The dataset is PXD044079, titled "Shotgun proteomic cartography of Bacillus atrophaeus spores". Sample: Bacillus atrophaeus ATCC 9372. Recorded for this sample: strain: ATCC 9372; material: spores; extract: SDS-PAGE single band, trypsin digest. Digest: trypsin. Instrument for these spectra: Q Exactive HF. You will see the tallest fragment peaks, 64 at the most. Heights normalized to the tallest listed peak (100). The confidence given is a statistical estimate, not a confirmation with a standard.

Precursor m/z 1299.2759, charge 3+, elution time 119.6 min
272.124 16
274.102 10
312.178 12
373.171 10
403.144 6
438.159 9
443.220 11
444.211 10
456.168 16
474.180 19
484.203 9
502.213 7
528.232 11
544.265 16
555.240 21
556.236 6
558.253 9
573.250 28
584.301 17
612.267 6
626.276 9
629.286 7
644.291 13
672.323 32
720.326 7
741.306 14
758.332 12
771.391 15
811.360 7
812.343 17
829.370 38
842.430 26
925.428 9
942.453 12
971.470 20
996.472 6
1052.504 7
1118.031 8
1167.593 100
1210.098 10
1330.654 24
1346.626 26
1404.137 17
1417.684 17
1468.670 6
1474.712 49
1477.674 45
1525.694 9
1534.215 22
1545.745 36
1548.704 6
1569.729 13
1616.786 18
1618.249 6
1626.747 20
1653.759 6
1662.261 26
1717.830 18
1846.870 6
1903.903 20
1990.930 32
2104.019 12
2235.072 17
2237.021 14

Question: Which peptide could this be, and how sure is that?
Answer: AEASDVANAIFDGTDAIMLSGETAAGSYPVEAVQTMHR - very strong, 99%

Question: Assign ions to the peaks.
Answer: 1167.593 y10 | 1474.712 y13 | 1477.674 y28^2 | 829.370 b9 | 1545.745 y14 | 672.323 y5 | 1990.930 y19 | 573.250 b6 | 842.430 y7 | 1346.626 y26^2 | 1330.654 y11 | 1534.215 y29^2 | 555.240 b6-H2O | 1626.747 y31^2 | 1903.903 y18 | 971.470 y8 | 474.180 b5 | 1616.786 y15 | 1717.830 y16 | 584.301 y10^2 | 1417.684 y12 | 812.343 b9-NH3 | 1404.137 y27^2 | 2235.072 y21 | 272.124 b3 | 456.168 b5-H2O | 544.265 y4 | 771.391 y6 | 741.306 b8-NH3 | 644.291 b7 | 1569.729 y30^2 | 312.178 y2 | 758.332 b8 | 942.453 b10 | 2104.019 y20 | 443.220 y3 | 1210.098 y23^2 | 274.102 internal ASD | 373.171 internal ASDV | 626.276 b7-H2O | 925.428 b10-NH3 | 1525.694 y29-NH3^2 | 1118.031 y21^2 | 811.360 b9-H2O | 1052.504 y20^2 | 1618.249 y31-NH3^2 | 1653.759 y32-NH3^2 | 1468.670 y28-H2O^2 | 403.144 internal EASD | 1846.870 y17

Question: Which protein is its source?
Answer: Pyruvate kinase (BATR1942_12375, A0ABM5M011), residues 293 to 330.